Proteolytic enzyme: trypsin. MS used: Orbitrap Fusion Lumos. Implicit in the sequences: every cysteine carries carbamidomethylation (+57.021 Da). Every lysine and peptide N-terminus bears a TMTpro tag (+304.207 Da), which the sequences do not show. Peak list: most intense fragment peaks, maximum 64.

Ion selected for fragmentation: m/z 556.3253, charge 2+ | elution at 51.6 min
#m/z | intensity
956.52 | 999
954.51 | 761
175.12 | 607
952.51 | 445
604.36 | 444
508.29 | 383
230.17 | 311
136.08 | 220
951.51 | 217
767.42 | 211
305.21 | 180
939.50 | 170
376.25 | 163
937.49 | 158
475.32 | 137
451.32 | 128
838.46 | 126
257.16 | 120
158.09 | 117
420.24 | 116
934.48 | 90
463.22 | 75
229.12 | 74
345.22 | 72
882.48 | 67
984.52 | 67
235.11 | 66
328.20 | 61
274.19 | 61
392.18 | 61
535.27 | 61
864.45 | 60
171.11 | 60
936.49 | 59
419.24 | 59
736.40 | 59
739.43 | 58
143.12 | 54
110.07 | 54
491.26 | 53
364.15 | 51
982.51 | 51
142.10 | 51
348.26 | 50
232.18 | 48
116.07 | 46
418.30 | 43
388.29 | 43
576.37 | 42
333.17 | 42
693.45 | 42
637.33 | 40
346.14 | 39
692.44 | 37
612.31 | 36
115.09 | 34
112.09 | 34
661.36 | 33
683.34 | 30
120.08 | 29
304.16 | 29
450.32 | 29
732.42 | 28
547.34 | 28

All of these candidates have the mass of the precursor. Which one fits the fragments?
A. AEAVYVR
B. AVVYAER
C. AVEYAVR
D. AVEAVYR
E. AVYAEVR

AVEYAVR, labeled C.

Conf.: 99%
Peaks accounted for:
112.09 → immonium R-NH3
136.08 → immonium Y
158.09 → y1-NH3
175.12 → y1
257.16 → y2-NH3
274.19 → y2
305.21 → intact tag
328.20 → y3-NH3
345.22 → y3
346.14 → int. EYA-H2O
348.26 → a1
364.15 → int. EYA
376.25 → b1
392.18 → int. VEY
463.22 → int. VEYA
475.32 → b2
491.26 → y4-NH3
508.29 → y4
576.37 → a3
604.36 → b3
637.33 → y5
736.40 → y6
739.43 → a4
767.42 → b4
838.46 → b5